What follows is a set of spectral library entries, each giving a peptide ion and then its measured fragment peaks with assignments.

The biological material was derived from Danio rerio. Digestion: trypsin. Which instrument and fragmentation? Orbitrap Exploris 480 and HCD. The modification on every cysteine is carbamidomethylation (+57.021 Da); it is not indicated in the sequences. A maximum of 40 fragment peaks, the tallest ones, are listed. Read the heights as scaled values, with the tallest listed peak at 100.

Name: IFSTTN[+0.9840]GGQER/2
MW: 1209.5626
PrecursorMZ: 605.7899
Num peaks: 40
120.081 52 Imm-F
129.103 4
166.053 4
175.121 9 y1
182.082 3
207.113 4 FS-CO internal
233.165 59 a2
235.108 4 FS internal
261.160 24 b2
272.125 3
279.136 7
315.204 5
318.145 3
327.167 3
330.183 5 b3-H2O
348.193 4 b3
381.673 3 y7(2+)
389.181 3
391.197 4
404.161 3
414.186 4
423.192 3 y8-H2O(2+)
457.702 6
489.246 5 y4
506.228 6
546.264 43 y5
587.288 3
588.280 3
615.286 3
643.284 4 y6-H2O
644.267 4 y6-NH3
661.291 42 y6
762.338 36 y7
775.349 5
863.386 23 y8
904.389 3
914.395 8
932.403 5 y9-H2O
950.419 100 y9
1097.488 19 y10
How sure: high

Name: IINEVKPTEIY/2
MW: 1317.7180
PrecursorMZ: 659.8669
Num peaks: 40
110.071 21
120.081 71
126.055 50
129.102 43
133.043 25
136.076 40 Imm-Y
165.055 20
182.082 64 y1
199.180 100 a2
200.104 48
201.125 24
202.083 30
215.140 35
216.098 20
219.114 21
227.176 37 b2
228.136 22
229.119 20
230.113 48
243.134 21
244.093 42
303.132 23
314.098 25
328.149 22 PTE internal
332.108 50
343.162 40 NEV internal
345.142 21
357.177 22 INE internal
456.245 38 INEV internal
470.260 22 b4
563.219 35
569.333 36 b5
622.305 38 y5
750.402 22 y6
902.484 24
911.497 23
1024.566 47 b9
1092.554 30 y9
1116.477 47
1177.488 20
How sure: high

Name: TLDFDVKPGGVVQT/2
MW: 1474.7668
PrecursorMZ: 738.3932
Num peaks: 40
120.066 7 y1
120.081 16 Imm-F
129.103 12
136.075 22
187.145 100 a2
187.165 7
213.088 8
215.140 35 b2
228.136 12 VQ internal
230.116 21 y2-H2O
231.097 17 y2-NH3
248.125 14 y2
249.160 24
258.091 9
277.156 12
293.115 6
311.173 11 PGGV internal
330.167 29 b3
378.134 11 DFD internal
389.186 24
410.240 14 PGGVV internal
426.234 18
439.266 11
538.335 21
539.330 10
574.260 6 b5-H2O
592.265 10 b5
657.360 25 y7
691.337 8 b6
785.449 13 y8
830.466 8
884.524 12 y9
999.557 10 y10
1000.564 19
1071.607 12
1129.597 10 b11
1146.601 6
1200.647 17
1261.664 17 y12
1262.647 22
How sure: high